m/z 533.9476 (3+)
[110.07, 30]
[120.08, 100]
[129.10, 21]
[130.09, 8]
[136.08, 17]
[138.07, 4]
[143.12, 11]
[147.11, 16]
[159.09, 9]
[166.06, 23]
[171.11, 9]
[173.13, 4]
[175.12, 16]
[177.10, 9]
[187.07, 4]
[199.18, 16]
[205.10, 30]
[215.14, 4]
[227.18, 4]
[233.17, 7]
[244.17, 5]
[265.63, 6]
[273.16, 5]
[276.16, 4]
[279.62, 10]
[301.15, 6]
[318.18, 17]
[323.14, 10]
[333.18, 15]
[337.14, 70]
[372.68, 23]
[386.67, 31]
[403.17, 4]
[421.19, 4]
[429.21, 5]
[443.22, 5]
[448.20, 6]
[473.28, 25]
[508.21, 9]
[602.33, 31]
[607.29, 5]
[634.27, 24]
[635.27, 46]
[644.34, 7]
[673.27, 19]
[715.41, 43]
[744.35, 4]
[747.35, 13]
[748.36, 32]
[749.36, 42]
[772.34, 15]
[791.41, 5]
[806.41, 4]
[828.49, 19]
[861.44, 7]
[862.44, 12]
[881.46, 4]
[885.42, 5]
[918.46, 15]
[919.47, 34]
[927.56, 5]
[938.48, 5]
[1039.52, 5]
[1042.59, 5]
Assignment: (+27.99)-HPSAHDVILEGAGLR (0.60); else HPS(+27.99)AHDVILEGAGLR (0.25)
Species: Homo sapiens
Neutral mass: 1598.821 Da
Fragment matches, assuming the first: 110.07 -> immonium H, 138.07 -> a1, 166.06 -> b1, 175.12 -> y1, 279.62 -> b5++, 337.14 -> b6++, 386.67 -> b7++, 403.17 -> b4-H2O, 421.19 -> b4, 443.22 -> b8++, 473.28 -> y5, 508.21 -> PSAHD internal, 602.33 -> y6, 607.29 -> PSAHDV internal, 673.27 -> b6, 715.41 -> y7, 772.34 -> b7, 828.49 -> y8, 885.42 -> b8, 927.56 -> y9, 1042.59 -> y10

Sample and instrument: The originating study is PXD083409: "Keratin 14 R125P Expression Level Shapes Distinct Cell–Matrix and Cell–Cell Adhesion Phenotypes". Biological source: Homo sapiens. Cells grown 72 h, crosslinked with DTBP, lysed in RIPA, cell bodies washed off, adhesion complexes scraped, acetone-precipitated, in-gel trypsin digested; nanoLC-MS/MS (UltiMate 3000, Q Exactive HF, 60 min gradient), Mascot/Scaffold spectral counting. Sample conditions: material: integrin adhesion complexes from keratinocytes; time: 72 h culture; extract: DTBP-crosslinked integrin adhesion complex isolation, in-gel trypsin digestion. Digested with trypsin. The measurements were made on Q Exactive HF.